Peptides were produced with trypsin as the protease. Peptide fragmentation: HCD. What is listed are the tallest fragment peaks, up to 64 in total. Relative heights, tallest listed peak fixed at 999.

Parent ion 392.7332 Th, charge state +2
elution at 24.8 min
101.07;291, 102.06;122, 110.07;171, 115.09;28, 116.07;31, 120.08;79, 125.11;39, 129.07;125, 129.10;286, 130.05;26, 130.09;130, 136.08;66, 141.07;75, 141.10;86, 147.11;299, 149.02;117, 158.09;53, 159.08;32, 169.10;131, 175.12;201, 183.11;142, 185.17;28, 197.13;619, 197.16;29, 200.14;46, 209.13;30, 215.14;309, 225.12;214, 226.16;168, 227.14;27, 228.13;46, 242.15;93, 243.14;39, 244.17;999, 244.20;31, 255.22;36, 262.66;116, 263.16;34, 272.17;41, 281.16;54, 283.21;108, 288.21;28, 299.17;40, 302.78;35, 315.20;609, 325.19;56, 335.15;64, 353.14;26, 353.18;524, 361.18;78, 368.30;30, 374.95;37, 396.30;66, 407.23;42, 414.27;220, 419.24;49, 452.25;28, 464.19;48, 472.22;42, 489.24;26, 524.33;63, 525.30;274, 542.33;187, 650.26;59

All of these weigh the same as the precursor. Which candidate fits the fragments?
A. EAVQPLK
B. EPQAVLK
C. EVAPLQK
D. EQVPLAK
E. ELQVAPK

The peptide is ELQVAPK (E).

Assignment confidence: confident
Peak labels:
101.07,immonium Q
102.06,a1
129.10,y1-H2O
130.09,y1-NH3
141.10,internal AP-CO
147.11,y1
169.10,internal AP
200.14,internal QV-CO
215.14,a2
225.12,b2-H2O
226.16,y2-H2O
227.14,y2-NH3
228.13,internal QV
242.15,internal LQ
243.14,b2
244.17,y2
299.17,internal QVA
315.20,y3
353.18,b3-H2O
414.27,y4
452.25,b4-H2O
525.30,y5-NH3
542.33,y5